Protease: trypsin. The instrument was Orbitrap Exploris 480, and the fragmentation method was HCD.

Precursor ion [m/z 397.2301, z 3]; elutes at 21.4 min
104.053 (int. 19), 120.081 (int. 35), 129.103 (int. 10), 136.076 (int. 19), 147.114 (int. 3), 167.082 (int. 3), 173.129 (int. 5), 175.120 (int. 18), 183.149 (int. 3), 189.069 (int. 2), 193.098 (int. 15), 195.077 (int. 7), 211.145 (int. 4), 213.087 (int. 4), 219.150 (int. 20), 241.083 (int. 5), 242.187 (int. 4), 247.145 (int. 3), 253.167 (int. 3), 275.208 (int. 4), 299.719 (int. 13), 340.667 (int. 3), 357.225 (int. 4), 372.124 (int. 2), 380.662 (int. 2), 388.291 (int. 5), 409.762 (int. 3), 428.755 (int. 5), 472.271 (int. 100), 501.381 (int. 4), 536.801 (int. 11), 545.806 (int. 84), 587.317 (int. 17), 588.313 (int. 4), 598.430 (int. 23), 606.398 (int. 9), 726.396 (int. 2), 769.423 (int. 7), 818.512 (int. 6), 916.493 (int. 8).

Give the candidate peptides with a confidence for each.
1. VFSLRPVTDR | 99%

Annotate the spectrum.
175.120 y1, 587.317 y5, 428.755 y7 2+, 472.271 y8 2+, 545.806 y9 2+, 247.145 b2, 726.396 y6-NH3, 536.801 y9-H2O 2+, 219.150 a2, 357.225 int. SLR, 120.081 F immonium

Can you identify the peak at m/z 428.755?
Ion: y7 2+. m/z: 428.755. Corresponds to the last 7 residues (LRPVTDR), charge 2+.